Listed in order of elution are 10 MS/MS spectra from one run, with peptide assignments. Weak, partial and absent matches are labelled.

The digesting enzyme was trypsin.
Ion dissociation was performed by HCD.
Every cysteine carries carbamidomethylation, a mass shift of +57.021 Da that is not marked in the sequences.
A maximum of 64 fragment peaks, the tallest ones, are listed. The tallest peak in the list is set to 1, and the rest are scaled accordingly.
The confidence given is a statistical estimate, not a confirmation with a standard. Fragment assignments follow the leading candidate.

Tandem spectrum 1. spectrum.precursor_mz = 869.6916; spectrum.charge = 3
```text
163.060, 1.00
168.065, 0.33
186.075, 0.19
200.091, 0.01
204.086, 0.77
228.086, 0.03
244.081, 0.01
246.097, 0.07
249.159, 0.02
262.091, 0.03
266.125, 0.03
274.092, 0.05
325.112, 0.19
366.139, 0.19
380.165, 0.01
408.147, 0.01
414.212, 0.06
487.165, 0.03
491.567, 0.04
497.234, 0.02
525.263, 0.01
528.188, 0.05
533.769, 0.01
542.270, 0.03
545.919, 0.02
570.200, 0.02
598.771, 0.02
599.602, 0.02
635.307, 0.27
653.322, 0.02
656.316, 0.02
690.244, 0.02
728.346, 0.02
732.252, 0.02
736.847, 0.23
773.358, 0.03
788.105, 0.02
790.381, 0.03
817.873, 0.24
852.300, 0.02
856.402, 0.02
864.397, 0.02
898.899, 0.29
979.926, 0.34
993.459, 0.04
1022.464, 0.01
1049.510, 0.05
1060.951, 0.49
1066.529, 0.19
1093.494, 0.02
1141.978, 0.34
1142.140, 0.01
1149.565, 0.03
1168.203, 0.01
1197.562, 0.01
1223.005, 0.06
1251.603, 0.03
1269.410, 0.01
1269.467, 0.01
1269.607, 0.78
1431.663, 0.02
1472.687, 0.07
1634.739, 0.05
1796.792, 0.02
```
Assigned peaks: 168.065 is HexNAc-2H2O, 186.075 is HexNAc-H2O, 204.086 is HexNAc, 249.159 is a2, 266.125 is int(HQ), 366.139 is HexHexNAc, 380.165 is int(HQN), 414.212 is b3, 491.567 is Y2 3+, 525.263 is y4, 528.188 is Hex2HexNAc, 533.769 is Y0 2+, 542.270 is b4, 599.602 is Y4 3+, 635.307 is y5-H2O, 653.322 is y5, 656.316 is b5, 736.847 is Y2 2+, 773.358 is y6-NH3, 790.381 is y6, 817.873 is Y3 2+, 898.899 is Y4 2+, 979.926 is Y5 2+, 1066.529 is Y0, 1269.607 is Y1, 1472.687 is Y2, 1634.739 is Y3, 1796.792 is Y4
ID: YIHQNYTK, glycosylated (about 1541 Da of glycan, composition uncertain)
Conf.: 0.90
Observed mass: 2606.053 Da

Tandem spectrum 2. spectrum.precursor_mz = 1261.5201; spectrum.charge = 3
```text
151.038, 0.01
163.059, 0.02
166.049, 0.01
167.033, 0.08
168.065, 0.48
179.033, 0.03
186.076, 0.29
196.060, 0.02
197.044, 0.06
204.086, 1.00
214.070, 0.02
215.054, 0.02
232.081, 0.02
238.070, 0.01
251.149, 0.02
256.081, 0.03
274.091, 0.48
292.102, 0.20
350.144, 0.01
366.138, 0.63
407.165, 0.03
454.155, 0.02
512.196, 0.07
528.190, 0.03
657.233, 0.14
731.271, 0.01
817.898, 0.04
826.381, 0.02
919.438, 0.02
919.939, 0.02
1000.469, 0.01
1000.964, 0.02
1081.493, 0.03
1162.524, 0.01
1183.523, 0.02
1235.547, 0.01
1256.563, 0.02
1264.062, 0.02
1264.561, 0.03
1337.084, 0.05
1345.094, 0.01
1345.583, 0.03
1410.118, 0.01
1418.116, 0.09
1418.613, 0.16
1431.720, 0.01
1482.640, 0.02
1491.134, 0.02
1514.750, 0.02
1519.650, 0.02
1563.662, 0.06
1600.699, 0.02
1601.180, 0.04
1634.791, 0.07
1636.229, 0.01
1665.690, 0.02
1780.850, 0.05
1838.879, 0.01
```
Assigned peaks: 168.065 is HexNAc-2H2O, 186.076 is HexNAc-H2O, 204.086 is HexNAc, 251.149 is b2, 274.091 is NeuAc-H2O, 292.102 is NeuAc, 366.138 is HexHexNAc, 512.196 is HexHexNAcFuc, 528.190 is Hex2HexNAc, 657.233 is HexHexNAcNeuAc, 817.898 is Y1 2+, 826.381 is y6, 919.438 is Y2 2+, 919.939 is Y2 2+ M+1, 1000.469 is Y3 2+, 1000.964 is Y3 2+ M+1, 1081.493 is Y4 2+, 1162.524 is Y5 2+, 1431.720 is Y0, 1634.791 is Y1, 1780.850 is Y1+Fuc
ID: IHQN(+2350.83)ITYQVCR
Conf.: 0.90
Modified residues: an N-glycan of composition HexNAc4Hex5Fuc1NeuAc2 on N4; Elemental formula: C151H244N26O83S; Monoisotopic mass: 3781.5392 Da; Observed mass: 3781.538 Da

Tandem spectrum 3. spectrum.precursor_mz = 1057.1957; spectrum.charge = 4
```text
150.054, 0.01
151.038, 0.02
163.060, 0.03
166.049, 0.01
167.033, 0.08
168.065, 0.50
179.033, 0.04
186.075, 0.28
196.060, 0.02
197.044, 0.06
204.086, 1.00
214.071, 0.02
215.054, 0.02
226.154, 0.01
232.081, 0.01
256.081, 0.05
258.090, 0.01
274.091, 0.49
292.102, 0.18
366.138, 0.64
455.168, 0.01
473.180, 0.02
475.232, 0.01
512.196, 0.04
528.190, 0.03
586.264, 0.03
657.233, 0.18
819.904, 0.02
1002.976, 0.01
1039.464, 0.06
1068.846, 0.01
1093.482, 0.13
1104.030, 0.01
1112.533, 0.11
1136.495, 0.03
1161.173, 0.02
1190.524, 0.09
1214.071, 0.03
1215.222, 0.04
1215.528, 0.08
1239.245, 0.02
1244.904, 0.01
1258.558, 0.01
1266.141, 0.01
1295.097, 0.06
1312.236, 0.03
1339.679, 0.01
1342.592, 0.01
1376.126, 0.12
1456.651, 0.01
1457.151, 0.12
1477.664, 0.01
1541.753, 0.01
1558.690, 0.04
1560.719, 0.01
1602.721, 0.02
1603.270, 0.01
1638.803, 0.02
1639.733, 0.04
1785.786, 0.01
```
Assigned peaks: none
ID: none found
Observed mass: 4224.754 Da

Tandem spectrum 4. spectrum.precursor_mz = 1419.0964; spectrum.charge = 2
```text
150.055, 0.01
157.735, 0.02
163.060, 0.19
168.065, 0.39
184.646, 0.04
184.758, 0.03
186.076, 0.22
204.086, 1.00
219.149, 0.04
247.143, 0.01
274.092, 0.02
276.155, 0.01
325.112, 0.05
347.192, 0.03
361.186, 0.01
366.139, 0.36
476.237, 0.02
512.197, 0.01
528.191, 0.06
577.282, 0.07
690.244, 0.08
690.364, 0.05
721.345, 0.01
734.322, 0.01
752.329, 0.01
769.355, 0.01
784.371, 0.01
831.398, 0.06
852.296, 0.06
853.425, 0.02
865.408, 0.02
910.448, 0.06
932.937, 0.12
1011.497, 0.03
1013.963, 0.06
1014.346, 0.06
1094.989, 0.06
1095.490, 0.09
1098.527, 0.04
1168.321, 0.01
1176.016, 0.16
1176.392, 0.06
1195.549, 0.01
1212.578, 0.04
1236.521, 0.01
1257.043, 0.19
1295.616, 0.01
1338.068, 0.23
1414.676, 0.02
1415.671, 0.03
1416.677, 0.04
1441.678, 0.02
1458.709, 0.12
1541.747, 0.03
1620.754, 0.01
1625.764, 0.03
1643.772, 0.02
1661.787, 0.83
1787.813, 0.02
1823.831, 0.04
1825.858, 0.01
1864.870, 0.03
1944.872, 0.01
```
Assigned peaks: 168.065 is HexNAc-2H2O, 186.076 is HexNAc-H2O, 204.086 is HexNAc, 219.149 is a2, 247.143 is b2, 276.155 is y2, 347.192 is y3, 361.186 is b3, 366.139 is HexHexNAc, 476.237 is y4, 528.191 is Hex2HexNAc, 577.282 is y5, 690.364 is y6, 752.329 is b7-NH3, 769.355 is b7, 831.398 is Y1 2+, 853.425 is y7, 865.408 is b8-NH3, 910.448 is y8, 932.937 is Y2 2+, 1011.497 is y9, 1013.963 is Y3 2+, 1094.989 is Y4 2+, 1095.490 is b10-NH3, 1098.527 is y10, 1176.016 is Y5 2+, 1195.549 is y11-NH3, 1212.578 is y11, 1458.709 is Y0, 1661.787 is Y1, 1864.870 is Y2
ID: FVNSTGYLTEAEK carrying about 1378 Da of N-glycan of unsettled composition
Conf.: 0.90
Observed mass: 2836.178 Da

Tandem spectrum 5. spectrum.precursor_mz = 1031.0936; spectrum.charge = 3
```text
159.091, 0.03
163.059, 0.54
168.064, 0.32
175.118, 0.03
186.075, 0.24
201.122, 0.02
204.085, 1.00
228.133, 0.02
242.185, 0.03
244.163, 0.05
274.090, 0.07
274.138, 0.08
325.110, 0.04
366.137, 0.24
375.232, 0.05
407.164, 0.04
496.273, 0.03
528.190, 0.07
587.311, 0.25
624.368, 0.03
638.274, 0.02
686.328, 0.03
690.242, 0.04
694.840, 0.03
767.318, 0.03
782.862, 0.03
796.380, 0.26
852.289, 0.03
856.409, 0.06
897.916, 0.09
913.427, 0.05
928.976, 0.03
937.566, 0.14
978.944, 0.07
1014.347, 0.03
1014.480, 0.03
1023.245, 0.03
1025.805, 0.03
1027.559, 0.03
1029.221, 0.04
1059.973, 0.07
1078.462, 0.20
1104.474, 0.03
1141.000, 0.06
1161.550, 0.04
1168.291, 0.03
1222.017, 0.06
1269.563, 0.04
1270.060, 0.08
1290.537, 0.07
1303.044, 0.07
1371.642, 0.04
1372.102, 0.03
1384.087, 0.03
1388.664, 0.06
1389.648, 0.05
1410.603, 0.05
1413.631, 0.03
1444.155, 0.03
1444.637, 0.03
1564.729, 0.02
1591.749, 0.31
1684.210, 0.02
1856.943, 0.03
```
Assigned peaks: 168.064 is HexNAc-2H2O, 175.118 is y1, 186.075 is HexNAc-H2O, 201.122 is int(SI), 204.085 is HexNAc, 228.133 is b2, 366.137 is HexHexNAc, 375.232 is y3, 528.190 is Hex2HexNAc, 587.311 is y5, 694.840 is Y0 2+, 796.380 is Y1 2+, 856.409 is y8, 897.916 is Y2 2+, 913.427 is y9, 978.944 is Y3 2+, 1014.480 is y10, 1059.973 is Y4 2+, 1141.000 is Y5 2+, 1161.550 is y11, 1388.664 is Y0, 1591.749 is Y1
ID: LNFTGPGDPDSIR plus an N-glycan near 1703 Da; its composition is open
Conf.: 0.90
Observed mass: 3090.259 Da

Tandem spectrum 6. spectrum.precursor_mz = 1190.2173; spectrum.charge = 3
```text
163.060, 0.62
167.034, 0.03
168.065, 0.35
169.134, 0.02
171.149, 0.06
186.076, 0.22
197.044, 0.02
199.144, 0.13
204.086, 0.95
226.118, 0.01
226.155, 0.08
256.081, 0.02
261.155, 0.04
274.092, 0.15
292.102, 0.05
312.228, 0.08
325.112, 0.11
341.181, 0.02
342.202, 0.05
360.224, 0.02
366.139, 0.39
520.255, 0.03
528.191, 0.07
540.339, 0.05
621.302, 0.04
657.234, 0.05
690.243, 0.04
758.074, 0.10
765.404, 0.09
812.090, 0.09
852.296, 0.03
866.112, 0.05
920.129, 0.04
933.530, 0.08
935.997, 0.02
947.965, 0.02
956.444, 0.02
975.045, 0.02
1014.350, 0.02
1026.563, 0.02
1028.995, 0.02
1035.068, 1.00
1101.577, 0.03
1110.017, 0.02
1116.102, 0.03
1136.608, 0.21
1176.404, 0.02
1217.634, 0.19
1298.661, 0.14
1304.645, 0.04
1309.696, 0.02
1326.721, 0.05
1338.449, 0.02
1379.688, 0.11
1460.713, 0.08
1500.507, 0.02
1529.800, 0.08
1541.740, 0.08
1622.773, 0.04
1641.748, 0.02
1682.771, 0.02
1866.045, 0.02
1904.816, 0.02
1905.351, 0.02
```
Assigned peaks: 168.065 is HexNAc-2H2O, 171.149 is a2, 186.076 is HexNAc-H2O, 199.144 is b2, 204.086 is HexNAc, 226.155 is int(PK), 261.155 is y2, 312.228 is b3, 341.181 is int(DPK), 342.202 is int(LLD), 360.224 is y3, 366.139 is HexHexNAc, 520.255 is y4, 528.191 is Hex2HexNAc, 540.339 is b5, 621.302 is y5, 758.074 is Y2 3+, 812.090 is Y3 3+, 866.112 is Y4 3+, 920.129 is Y5 3+, 933.530 is Y0 2+, 1035.068 is Y1 2+, 1101.577 is y10, 1136.608 is Y2 2+, 1217.634 is Y3 2+, 1298.661 is Y4 2+, 1309.696 is y12-NH3, 1326.721 is y12, 1379.688 is Y5 2+, 1866.045 is Y0
ID: VVLLDPKPVANVTCVNK plus an N-glycan near 1703 Da; its composition is open
Conf.: 0.90
Observed mass: 3567.630 Da

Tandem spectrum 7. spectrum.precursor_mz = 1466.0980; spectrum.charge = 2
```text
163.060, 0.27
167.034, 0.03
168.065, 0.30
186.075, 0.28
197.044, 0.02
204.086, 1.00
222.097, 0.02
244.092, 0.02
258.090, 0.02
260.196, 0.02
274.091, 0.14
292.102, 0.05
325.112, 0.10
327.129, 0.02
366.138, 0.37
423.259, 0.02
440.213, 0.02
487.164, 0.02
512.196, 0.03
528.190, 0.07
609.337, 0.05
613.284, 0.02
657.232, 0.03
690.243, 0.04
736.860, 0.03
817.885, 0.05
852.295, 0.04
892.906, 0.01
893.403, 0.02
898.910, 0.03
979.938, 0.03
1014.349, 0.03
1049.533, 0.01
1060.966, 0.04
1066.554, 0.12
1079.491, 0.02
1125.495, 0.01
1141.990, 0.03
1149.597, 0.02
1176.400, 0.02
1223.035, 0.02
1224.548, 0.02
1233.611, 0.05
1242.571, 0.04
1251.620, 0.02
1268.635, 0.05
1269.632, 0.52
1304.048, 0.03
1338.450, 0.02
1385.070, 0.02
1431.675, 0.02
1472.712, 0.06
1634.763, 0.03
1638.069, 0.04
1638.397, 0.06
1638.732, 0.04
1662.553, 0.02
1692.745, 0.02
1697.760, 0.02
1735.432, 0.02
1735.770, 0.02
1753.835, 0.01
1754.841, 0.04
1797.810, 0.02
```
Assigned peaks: 168.065 is HexNAc-2H2O, 186.075 is HexNAc-H2O, 204.086 is HexNAc, 244.092 is b2, 260.196 is y2, 327.129 is b3-H2O, 366.138 is HexHexNAc, 423.259 is y3, 440.213 is b4-H2O, 528.190 is Hex2HexNAc, 609.337 is y4, 736.860 is Y2 2+, 817.885 is Y3 2+, 898.910 is Y4 2+, 979.938 is Y5 2+, 1066.554 is Y0, 1269.632 is Y1, 1472.712 is Y2, 1634.763 is Y3
ID: NETIWYLK carrying about 1865 Da of N-glycan of unsettled composition
Conf.: 0.90
Observed mass: 2930.181 Da

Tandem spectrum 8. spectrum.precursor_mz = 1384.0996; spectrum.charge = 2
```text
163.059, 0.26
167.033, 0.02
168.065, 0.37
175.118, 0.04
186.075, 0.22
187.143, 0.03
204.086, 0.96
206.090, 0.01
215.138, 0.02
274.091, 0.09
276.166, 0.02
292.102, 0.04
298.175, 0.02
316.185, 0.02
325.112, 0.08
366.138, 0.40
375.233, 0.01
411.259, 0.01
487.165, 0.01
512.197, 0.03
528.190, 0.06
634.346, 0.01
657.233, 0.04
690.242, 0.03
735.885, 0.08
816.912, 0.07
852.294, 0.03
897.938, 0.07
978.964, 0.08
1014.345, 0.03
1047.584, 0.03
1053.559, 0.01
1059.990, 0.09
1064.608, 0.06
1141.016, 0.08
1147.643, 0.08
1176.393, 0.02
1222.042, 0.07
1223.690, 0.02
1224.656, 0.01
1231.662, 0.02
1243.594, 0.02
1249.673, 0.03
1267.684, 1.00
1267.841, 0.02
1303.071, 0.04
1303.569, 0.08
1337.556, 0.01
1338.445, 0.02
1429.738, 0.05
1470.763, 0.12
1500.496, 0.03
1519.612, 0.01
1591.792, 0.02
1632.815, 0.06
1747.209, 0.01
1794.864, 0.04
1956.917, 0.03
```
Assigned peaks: 168.065 is HexNAc-2H2O, 175.118 is y1, 186.075 is HexNAc-H2O, 187.143 is a2, 204.086 is HexNAc, 215.138 is b2, 276.166 is y2, 298.175 is b3-H2O, 316.185 is b3, 366.138 is HexHexNAc, 375.233 is y3, 411.259 is b4-H2O, 528.190 is Hex2HexNAc, 634.346 is Y1 2+, 735.885 is Y2 2+, 816.912 is Y3 2+, 897.938 is Y4 2+, 978.964 is Y5 2+, 1064.608 is Y0, 1267.684 is Y1, 1470.763 is Y2, 1632.815 is Y3, 1794.864 is Y4, 1956.917 is Y5
ID: TLTLFNVTR, glycosylated (about 1703 Da of glycan, composition uncertain)
Conf.: 0.90
Observed mass: 2766.185 Da

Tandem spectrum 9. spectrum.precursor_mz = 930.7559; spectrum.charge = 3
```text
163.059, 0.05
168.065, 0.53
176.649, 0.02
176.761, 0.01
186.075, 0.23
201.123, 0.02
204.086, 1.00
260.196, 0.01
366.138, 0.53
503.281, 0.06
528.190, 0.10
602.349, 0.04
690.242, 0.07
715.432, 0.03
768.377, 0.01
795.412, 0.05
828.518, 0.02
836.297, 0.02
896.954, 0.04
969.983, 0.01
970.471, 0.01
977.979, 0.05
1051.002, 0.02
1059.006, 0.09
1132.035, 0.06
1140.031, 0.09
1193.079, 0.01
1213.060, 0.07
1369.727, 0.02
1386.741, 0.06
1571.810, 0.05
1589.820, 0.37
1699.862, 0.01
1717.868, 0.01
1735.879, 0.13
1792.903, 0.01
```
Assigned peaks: 168.065 is HexNAc-2H2O, 186.075 is HexNAc-H2O, 201.123 is a2, 204.086 is HexNAc, 260.196 is y2, 366.138 is HexHexNAc, 503.281 is y4, 528.190 is Hex2HexNAc, 602.349 is y5, 715.432 is y6, 768.377 is b7-NH3, 795.412 is Y1 2+, 828.518 is y7, 896.954 is Y2 2+, 969.983 is Y2+Fuc 2+, 977.979 is Y3 2+, 1059.006 is Y4 2+, 1140.031 is Y5 2+, 1386.741 is Y0, 1589.820 is Y1, 1735.879 is Y1+Fuc, 1792.903 is Y2
ID: EVN(+1403.51)DTLLVNELK
Conf.: 0.90
Modified residues: an N-glycan of composition HexNAc3Hex4Fuc1 on N3; Elemental formula: C114H192N18O61; Monoisotopic mass: 2789.2475 Da; Observed mass: 2789.246 Da

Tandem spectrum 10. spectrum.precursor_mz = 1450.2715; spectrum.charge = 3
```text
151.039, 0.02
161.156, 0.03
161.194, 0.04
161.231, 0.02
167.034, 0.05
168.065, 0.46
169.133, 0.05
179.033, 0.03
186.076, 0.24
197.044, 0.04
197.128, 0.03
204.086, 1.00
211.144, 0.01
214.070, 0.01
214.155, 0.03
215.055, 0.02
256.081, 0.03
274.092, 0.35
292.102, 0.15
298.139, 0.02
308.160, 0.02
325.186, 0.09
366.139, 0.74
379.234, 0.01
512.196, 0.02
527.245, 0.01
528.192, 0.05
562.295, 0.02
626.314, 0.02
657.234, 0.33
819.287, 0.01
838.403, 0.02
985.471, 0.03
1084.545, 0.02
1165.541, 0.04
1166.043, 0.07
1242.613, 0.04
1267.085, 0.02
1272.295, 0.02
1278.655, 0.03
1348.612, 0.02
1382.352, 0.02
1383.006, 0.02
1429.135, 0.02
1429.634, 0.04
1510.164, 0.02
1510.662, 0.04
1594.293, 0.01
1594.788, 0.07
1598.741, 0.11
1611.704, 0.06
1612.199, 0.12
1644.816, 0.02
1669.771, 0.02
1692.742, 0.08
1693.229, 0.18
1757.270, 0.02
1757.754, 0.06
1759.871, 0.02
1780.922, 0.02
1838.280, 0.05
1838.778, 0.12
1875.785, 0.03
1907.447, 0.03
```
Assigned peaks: 168.065 is HexNAc-2H2O, 186.076 is HexNAc-H2O, 204.086 is HexNAc, 274.092 is NeuAc-H2O, 292.102 is NeuAc, 366.139 is HexHexNAc, 512.196 is HexHexNAcFuc, 528.192 is Hex2HexNAc, 562.295 is y5, 626.314 is b6, 657.234 is HexHexNAcNeuAc, 838.403 is y7, 985.471 is y8, 1084.545 is y9, 1165.541 is Y1 2+, 1166.043 is Y1 2+ M+1, 1242.613 is y11, 1267.085 is Y2 2+, 1429.135 is Y4 2+, 1429.634 is Y4 2+ M+1, 1510.164 is Y5 2+, 1510.662 is Y5 2+ M+1, 1598.741 is y15, 1669.771 is y16
ID: EN(+2221.79)LTAPGSDSAVFFEQGTTR
Conf.: 0.90
Modified residues: an N-glycan of composition HexNAc4Hex6Fuc1NeuAc1 on N2; Elemental formula: C176H278N30O96; Monoisotopic mass: 4347.7794 Da; Observed mass: 4347.793 Da